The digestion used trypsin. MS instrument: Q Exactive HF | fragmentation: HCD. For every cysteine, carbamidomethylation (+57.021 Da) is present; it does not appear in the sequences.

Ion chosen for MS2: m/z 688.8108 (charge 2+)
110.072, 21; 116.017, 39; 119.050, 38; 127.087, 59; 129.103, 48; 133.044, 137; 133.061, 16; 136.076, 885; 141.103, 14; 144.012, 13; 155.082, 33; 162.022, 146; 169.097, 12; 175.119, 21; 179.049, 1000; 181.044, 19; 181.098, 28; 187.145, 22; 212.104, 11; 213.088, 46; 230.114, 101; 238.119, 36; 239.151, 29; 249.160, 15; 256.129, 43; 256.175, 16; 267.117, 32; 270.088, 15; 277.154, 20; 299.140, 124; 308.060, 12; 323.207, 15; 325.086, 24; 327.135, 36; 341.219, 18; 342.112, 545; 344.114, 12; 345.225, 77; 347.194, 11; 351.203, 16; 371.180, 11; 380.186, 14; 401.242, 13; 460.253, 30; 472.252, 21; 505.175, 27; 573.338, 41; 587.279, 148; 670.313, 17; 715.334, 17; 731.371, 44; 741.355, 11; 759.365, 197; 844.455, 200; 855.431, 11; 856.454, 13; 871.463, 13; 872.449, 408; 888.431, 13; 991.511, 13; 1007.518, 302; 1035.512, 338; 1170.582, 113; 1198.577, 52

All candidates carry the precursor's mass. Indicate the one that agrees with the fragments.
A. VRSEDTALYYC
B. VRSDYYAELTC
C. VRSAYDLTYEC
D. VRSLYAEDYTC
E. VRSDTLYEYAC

Option A. Matched b and y ions: 11 for A, 3 for B, 3 for C, 3 for D and 3 for E.

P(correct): 0.99
Peaks accounted for:
  133.044 immonium C(cam)
  136.076 immonium Y
  179.049 y1
  239.151 b2-NH3
  249.160 LY-CO internal
  256.175 b2
  277.154 LY internal
  299.140 YY-CO internal
  327.135 YY internal
  342.112 y2
  371.180 b7-H2O++
  380.186 b7++
  472.252 b4
  505.175 y3
  587.279 b5
  670.313 b6-H2O
  731.371 a7
  741.355 b7-H2O
  759.365 b7
  844.455 a8
  872.449 b8
  1007.518 a9
  1035.512 b9
  1170.582 a10
  1198.577 b10